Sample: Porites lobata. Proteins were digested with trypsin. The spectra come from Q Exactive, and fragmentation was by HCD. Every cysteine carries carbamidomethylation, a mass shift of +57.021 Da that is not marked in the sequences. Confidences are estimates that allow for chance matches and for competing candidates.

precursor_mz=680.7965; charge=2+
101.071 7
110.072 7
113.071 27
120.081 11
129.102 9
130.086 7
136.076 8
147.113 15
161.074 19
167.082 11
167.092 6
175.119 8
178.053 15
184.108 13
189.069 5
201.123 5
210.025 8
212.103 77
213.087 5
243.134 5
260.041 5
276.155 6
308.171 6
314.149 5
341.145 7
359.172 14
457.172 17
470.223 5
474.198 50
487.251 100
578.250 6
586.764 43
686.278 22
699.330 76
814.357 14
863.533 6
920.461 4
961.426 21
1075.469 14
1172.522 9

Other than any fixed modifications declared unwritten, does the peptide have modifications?
No, none to report.

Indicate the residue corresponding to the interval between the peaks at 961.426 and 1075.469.
Here the gap is 114.043, a match for asparagine (N) with its residue mass of 114.043.

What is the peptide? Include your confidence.
* GMPNFDPDPNEK 0.99

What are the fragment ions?
120.081 imm(F) | 129.102 y1-H2O+ | 130.086 y1-NH3+ | 147.113 y1+ | 161.074 a2+ | 184.108 internal PN-CO | 189.069 b2+ | 212.103 internal PN | 213.087 internal DP | 276.155 y2+ | 341.145 internal PNE | 359.172 internal PNF | 470.223 y4-NH3+ | 474.198 internal PNFD | 487.251 y4+ | 578.250 y10-NH3++ | 586.764 y10++ | 686.278 internal PNFDPD | 699.330 y6+ | 814.357 y7+ | 961.426 y8+ | 1075.469 y9+ | 1172.522 y10+